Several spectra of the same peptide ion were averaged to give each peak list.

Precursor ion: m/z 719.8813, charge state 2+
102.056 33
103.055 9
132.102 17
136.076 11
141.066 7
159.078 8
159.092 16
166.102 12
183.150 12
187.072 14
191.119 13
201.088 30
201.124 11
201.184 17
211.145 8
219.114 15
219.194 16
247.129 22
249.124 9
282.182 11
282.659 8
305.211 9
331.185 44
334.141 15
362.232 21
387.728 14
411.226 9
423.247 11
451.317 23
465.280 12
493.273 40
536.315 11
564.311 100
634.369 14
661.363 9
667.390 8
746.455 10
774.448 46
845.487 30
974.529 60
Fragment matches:
- Imm-E, 102.056
- y1, 132.102
- int AD-CO, 159.078
- int PI-CO, 183.150
- int AD, 187.072
- int FA-CO, 191.119
- int AE, 201.088
- int PI, 211.145
- int FA, 219.114
- y2, 247.129
- int API, 282.182
- whole tag, 305.211
- int FAD, 334.141
- b1, 362.232
- int PIAE, 411.226
- a2, 465.280
- b2, 493.273
- a3, 536.315
- b3, 564.311
- b4, 661.363
- a5, 746.455
- b5, 774.448
- b6, 845.487
- b7, 974.529
Best match: (itraq8)-GMAPIAEFADL [0.99]
Modifications: an iTRAQ 8-plex tag on the N-terminus
Molecular formula: C58[13C]7H103N14[15N]O19S
Monoisotopic mass: 1437.7481 Da
Matched intensity: 71%
Bonds covered: 9 of 10
Residues the ladder does not order: F8-A9

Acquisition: Material from Escherichia coli was analysed. Fragmentation by HCD.